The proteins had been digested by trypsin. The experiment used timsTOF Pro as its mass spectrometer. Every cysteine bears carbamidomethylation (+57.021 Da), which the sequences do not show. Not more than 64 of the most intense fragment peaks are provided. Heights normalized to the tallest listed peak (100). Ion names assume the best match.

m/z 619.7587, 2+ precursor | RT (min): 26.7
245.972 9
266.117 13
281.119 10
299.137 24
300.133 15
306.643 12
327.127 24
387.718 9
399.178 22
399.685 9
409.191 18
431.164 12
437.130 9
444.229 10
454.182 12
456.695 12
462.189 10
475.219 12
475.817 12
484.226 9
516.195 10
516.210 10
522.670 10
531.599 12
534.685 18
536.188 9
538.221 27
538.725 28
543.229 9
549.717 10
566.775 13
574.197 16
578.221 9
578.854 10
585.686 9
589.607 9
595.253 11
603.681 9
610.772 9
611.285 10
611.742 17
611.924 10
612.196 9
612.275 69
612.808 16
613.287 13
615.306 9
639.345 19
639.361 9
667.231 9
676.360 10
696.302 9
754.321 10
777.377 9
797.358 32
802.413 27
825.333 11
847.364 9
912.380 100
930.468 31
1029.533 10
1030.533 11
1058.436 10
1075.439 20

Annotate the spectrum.
475.219,y4+
612.275,y5+ +H
306.643,y5++
797.358,y7+ +GQ
399.178,y7++
912.380,y8+ +D
456.695,y8++
1075.439,y9+ +Y
538.221,y9++
327.127,b2+ +YY
595.253,y5-NH3+
431.164,b7-NH3++
299.137,a2+
538.725,y9++ iso1

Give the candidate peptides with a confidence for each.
{"YYDGQHNDAR": 0.99}

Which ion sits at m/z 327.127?
At m/z 327.127 the ion is b2+, which denotes the first 2 residues (YY), charge 1+.

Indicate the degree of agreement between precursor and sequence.
Theory gives m/z 619.7629; the error is then -6.7 ppm.

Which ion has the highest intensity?
It is y8+ at m/z 912.380: the last 8 residues (DGQHNDAR), charge 1+.

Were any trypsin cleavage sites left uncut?
None were missed.